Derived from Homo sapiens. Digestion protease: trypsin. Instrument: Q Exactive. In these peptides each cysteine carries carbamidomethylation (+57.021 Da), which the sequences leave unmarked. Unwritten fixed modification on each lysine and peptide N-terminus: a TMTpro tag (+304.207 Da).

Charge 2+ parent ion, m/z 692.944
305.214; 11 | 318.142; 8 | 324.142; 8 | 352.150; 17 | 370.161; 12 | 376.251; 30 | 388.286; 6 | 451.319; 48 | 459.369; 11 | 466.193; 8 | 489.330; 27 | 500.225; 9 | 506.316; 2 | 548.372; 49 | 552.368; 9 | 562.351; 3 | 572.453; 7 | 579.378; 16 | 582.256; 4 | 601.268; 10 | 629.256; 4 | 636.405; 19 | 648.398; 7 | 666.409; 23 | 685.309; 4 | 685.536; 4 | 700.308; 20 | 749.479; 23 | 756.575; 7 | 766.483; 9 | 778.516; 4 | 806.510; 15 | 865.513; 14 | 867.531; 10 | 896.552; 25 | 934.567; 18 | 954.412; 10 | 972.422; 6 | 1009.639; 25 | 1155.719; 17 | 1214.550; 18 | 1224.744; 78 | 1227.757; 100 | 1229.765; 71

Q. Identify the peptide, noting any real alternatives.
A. ALFGLQK
Chance of being right: 98%
Other contenders: none

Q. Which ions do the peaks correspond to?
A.
| m/z | ion |
|---|---|
| 305.214 | tag ion |
| 376.251 | b1 |
| 451.319 | y1 |
| 489.330 | b2 |
| 562.351 | y2-17 |
| 579.378 | y2 |
| 636.405 | b3 |
| 749.479 | y4 |
| 778.516 | a5 |
| 806.510 | b5 |
| 896.552 | y5 |
| 934.567 | b6 |
| 1009.639 | y6 |

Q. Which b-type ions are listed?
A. b1, b2, b3, b5 and b6.

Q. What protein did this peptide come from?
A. EGF-like repeat and discoidin I-like domain-containing protein 3 (EDIL3, O43854), residues 182 to 188.

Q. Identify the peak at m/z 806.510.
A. m/z 806.510 is b5: the first 5 residues (ALFGL), charge 1+.

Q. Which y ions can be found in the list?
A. y1, y2, y4, y5 and y6.